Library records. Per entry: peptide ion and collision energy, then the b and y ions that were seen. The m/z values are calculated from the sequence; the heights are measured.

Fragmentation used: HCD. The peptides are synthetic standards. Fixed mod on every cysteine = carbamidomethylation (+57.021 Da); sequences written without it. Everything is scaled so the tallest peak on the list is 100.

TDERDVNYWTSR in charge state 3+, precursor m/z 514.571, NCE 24
175.119 <7.4> <y1>;
182.103 <1.5> <y3++>;
217.082 <14.1> <b2>;
262.151 <10.6> <y2>;
275.143 <8.3> <y4++>;
309.130 <4.8> <b5++>;
356.674 <10.3> <y5++>;
358.664 <2.6> <b6++>;
363.199 <100.0> <y3>;
413.696 <1.6> <y6++>;
415.686 <12.5> <b7++>;
463.230 <0.4> <y7++>;
497.217 <9.5> <b8++>;
502.226 <0.7> <b4>;
549.278 <72.9> <y4>;
590.257 <2.0> <b9++>;
598.794 <2.6> <y9++>;
617.253 <7.7> <b5>;
640.781 <0.6> <b10++>;
663.315 <15.6> <y10++>;
712.341 <21.9> <y5>;
716.321 <12.3> <b6>;
720.829 <9.2> <y11++>;
826.384 <4.9> <y6>;
830.364 <30.2> <b7>;
993.427 <15.9> <b8>;
1179.506 <0.3> <b9>

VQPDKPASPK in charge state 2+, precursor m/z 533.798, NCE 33
147.113 <2.2> <y1>;
228.134 <27.6> <b2>;
244.166 <6.2> <y2>;
314.195 <0.8> <y6++>;
331.198 <1.5> <y3>;
402.235 <0.9> <y4>;
420.235 <38.2> <y8++>;
484.264 <0.7> <y9++>;
499.287 <17.6> <y5>;
627.382 <15.2> <y6>;
742.409 <5.5> <y7>;
839.462 <100.0> <y8>

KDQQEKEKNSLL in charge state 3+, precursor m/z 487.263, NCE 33
132.102 <100.0> <y1>;
244.129 <11.6> <b2>;
245.186 <16.6> <y2>;
250.627 <1.6> <b4++>;
372.188 <8.5> <b3>;
379.196 <3.2> <b6++>;
416.250 <5.1> <y7++>;
443.717 <4.9> <b7++>;
500.246 <6.3> <b4>;
507.764 <11.2> <b8++>;
564.786 <18.4> <b9++>;
574.356 <5.4> <y5>;
608.302 <46.1> <b10++>;
629.289 <11.3> <b5>;
664.844 <45.8> <b11++>;
666.344 <25.3> <y11++>;
703.398 <8.7> <y6>;
757.384 <4.3> <b6>;
831.493 <4.6> <y7>;
886.427 <4.1> <b7>;
960.536 <1.3> <y8>;
1014.521 <1.8> <b8>

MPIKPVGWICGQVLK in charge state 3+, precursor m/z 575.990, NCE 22
147.113 <8.5> <y1>;
229.101 <5.2> <b2>;
260.197 <5.4> <y2>;
333.704 <1.4> <b6++>;
342.185 <5.3> <b3>;
352.692 <23.9> <y6++>;
359.265 <2.7> <y3>;
362.215 <0.8> <b7++>;
409.234 <26.5> <y7++>;
455.254 <40.0> <b8++>;
470.280 <2.3> <b4>;
487.324 <1.1> <y4>;
502.273 <6.7> <y8++>;
511.796 <33.1> <b9++>;
530.784 <2.1> <y9++>;
544.345 <26.6> <y5>;
580.318 <0.4> <y10++>;
591.812 <7.7> <b10++>;
620.323 <0.8> <b11++>;
628.845 <6.7> <y11++>;
666.401 <3.6> <b6>;
684.352 <3.1> <b12++>;
692.892 <9.4> <y12++>;
704.376 <80.7> <y6>;
723.422 <6.4> <b7>;
733.886 <4.1> <b13++>;
749.434 <17.7> <y13++>;
790.428 <2.5> <b14++>;
797.961 <100.0> <y14++>;
817.460 <19.3> <y7>;
909.502 <23.4> <b8>;
1003.539 <0.8> <y8>;
1022.586 <5.7> <b9>;
1060.561 <1.6> <y9>;
1239.638 <0.3> <b11>;
1256.682 <5.2> <y11>

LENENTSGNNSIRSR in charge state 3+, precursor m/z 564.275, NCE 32
175.119 <3.4> <y1>;
243.134 <22.3> <b2>;
357.177 <3.9> <b3>;
452.241 <6.4> <y8++>;
486.219 <1.6> <b4>;
495.757 <14.4> <y9++>;
546.281 <17.2> <y10++>;
603.303 <39.5> <y11++>;
667.824 <22.3> <y12++>;
724.845 <100.0> <y13++>;
789.367 <30.1> <y14++>

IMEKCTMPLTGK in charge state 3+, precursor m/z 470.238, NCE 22
147.113 <1.1> <y1>;
204.134 <2.4> <y2>;
245.132 <10.1> <b2>;
258.163 <30.4> <y5++>;
305.182 <8.0> <y3>;
323.683 <1.3> <y6++>;
331.654 <0.5> <b5++>;
374.174 <1.2> <b3>;
382.177 <11.3> <b6++>;
418.266 <4.2> <y4>;
447.698 <7.7> <b7++>;
496.224 <0.7> <b8++>;
502.269 <0.7> <b4>;
515.319 <100.0> <y5>;
518.270 <6.5> <y9++>;
582.791 <46.7> <y10++>;
646.359 <4.0> <y6>;
648.311 <72.6> <y11++>;
662.300 <1.2> <b5>;
747.407 <2.6> <y7>;
763.348 <23.2> <b6>;
894.388 <8.5> <b7>;
907.438 <3.7> <y8>

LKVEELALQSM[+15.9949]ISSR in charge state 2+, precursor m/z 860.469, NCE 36
175.119 <28.8> <y1>;
242.186 <100.0> <b2>;
262.151 <16.0> <y2>;
341.255 <69.8> <b3>;
349.183 <30.1> <y3>;
462.267 <18.1> <y4>;
470.297 <13.2> <b4>;
599.340 <25.3> <b5>;
609.302 <10.6> <y5>;
696.334 <30.7> <y6>;
712.424 <10.6> <b6>;
783.461 <14.8> <b7>;
803.927 <4.6> <y14++>;
824.393 <29.8> <y7>;
896.545 <4.4> <b8>;
937.477 <37.8> <y8>;
1008.514 <56.6> <y9>;
1121.598 <25.3> <y10>;
1250.641 <22.3> <y11>;
1379.683 <28.9> <y12>;
1478.752 <17.0> <y13>

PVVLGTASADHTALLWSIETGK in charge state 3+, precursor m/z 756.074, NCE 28
147.113 <6.6> <y1>;
197.128 <100.0> <b2>;
204.134 <6.5> <y2>;
296.197 <65.6> <b3>;
305.182 <13.7> <y3>;
409.281 <19.4> <b4>;
434.225 <9.5> <y4>;
466.302 <4.2> <b5>;
524.775 <3.8> <b11++>;
547.309 <3.2> <y5>;
575.299 <5.9> <b12++>;
610.817 <11.4> <b13++>;
634.341 <12.2> <y6>;
638.387 <1.7> <b7>;
667.359 <9.2> <b14++>;
678.370 <5.5> <y12++>;
723.901 <5.1> <b15++>;
814.918 <5.5> <y15++>;
820.420 <20.6> <y7>;
850.436 <10.3> <y16++>;
900.960 <9.1> <y17++>;
911.483 <5.5> <b10>;
929.471 <55.5> <y18++>;
933.504 <13.3> <y8>;
986.013 <43.3> <y19++>;
1035.547 <69.3> <y20++>;
1046.588 <5.8> <y9>;
1085.081 <9.1> <y21++>;
1117.625 <6.5> <y10>;
1218.673 <6.1> <y11>;
1470.759 <2.2> <y13>

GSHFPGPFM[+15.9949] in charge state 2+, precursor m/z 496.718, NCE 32
166.053 <100.0> <y1>;
263.624 <0.9> <b5++>;
282.120 <54.8> <b3>;
292.135 <1.6> <b6++>;
313.122 <22.1> <y2>;
340.661 <17.7> <b7++>;
410.174 <12.0> <y3>;
414.195 <2.6> <b8++>;
429.188 <39.2> <b4>;
467.196 <5.6> <y4>;
526.241 <6.9> <b5>;
564.249 <11.3> <y5>;
583.262 <33.0> <b6>;
680.315 <6.3> <b7>;
711.317 <1.8> <y6>;
827.383 <9.3> <b8>

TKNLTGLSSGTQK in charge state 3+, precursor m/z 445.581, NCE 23
147.113 <5.2> <y1>;
230.150 <4.3> <b2>;
260.640 <5.5> <y5++>;
275.171 <1.5> <y2>;
279.666 <10.4> <b5++>;
304.156 <26.2> <y6++>;
308.177 <4.1> <b6++>;
360.698 <6.5> <y7++>;
364.719 <12.7> <b7++>;
376.219 <3.5> <y3>;
389.209 <2.0> <y8++>;
408.235 <6.9> <b8++>;
433.241 <23.4> <y4>;
439.733 <2.8> <y9++>;
457.277 <5.2> <b4>;
520.273 <40.2> <y5>;
558.325 <7.3> <b5>;
607.305 <100.0> <y6>;
615.346 <39.6> <b6>;
617.344 <3.5> <y12++>;
720.389 <2.7> <y7>;
728.430 <16.9> <b7>;
777.410 <20.6> <y8>;
815.462 <2.8> <b8>

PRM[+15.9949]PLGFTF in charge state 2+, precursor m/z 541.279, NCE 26
166.086 <44.9> <y1>;
254.161 <7.2> <b2>;
267.134 <87.5> <y2>;
334.681 <3.9> <b6++>;
401.197 <10.2> <b3>;
408.215 <30.2> <b7++>;
414.202 <4.3> <y3>;
458.739 <64.6> <b8++>;
471.224 <2.0> <y4>;
611.333 <30.8> <b5>;
668.355 <23.2> <b6>;
681.361 <6.7> <y6>;
815.423 <100.0> <b7>;
828.396 <3.2> <y7>;
916.471 <28.1> <b8>;
984.497 <2.4> <y8>

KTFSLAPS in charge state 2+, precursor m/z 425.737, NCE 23
106.050 <0.1> <y1>;
203.103 <100.0> <y2>;
230.150 <0.9> <b2>;
274.140 <6.0> <y3>;
289.171 <0.2> <b5++>;
324.689 <0.9> <b6++>;
373.216 <0.5> <b7++>;
377.218 <1.0> <b3>;
387.224 <0.1> <y4>;
464.250 <1.1> <b4>;
577.334 <7.7> <b5>;
648.372 <50.2> <b6>

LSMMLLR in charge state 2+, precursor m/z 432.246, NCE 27
175.119 <8.3> <y1>;
201.123 <23.1> <b2>;
288.203 <7.1> <y2>;
332.188 <3.9> <y5++>;
375.704 <0.4> <y6++>;
401.287 <24.8> <y3>;
463.204 <1.9> <b4>;
532.328 <50.9> <y4>;
576.288 <0.5> <b5>;
663.368 <92.1> <y5>;
750.400 <100.0> <y6>